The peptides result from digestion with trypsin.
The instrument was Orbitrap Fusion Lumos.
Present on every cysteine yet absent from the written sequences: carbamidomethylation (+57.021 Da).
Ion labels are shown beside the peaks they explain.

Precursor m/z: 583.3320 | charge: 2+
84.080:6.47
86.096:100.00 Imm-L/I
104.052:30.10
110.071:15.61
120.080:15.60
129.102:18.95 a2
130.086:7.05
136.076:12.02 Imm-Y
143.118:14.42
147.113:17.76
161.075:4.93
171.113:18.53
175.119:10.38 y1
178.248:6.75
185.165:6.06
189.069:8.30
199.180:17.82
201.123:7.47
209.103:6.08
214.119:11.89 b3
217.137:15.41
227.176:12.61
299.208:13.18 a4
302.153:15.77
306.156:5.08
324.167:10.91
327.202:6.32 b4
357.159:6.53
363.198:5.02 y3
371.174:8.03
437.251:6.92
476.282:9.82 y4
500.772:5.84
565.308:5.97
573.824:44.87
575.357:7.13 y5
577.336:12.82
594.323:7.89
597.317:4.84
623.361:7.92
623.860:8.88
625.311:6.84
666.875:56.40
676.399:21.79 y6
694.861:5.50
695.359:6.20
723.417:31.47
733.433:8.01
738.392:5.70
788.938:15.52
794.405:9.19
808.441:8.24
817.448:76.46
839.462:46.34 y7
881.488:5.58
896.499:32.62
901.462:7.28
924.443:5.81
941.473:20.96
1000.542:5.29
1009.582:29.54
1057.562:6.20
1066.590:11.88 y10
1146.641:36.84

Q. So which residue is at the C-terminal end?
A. Arginine [R].

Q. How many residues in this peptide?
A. The peptide has 11 residues.

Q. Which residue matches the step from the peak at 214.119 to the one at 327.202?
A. The gap equals 113.083 and corresponds to leucine or isoleucine (L/I), which has a residue mass of 113.084.

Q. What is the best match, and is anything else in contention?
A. VGGIYTVLSTR
How sure: 99%
Probable co-eluting peptide: IGMISVHLYRPFSVK, 3+, precursor 582.99. Ions: 147.113 y1; 171.113 b2; 302.153 b3; 577.336 y5; 733.433 y6; 738.392 b7; 896.499 y7; 1009.582 y8; 1146.641 y9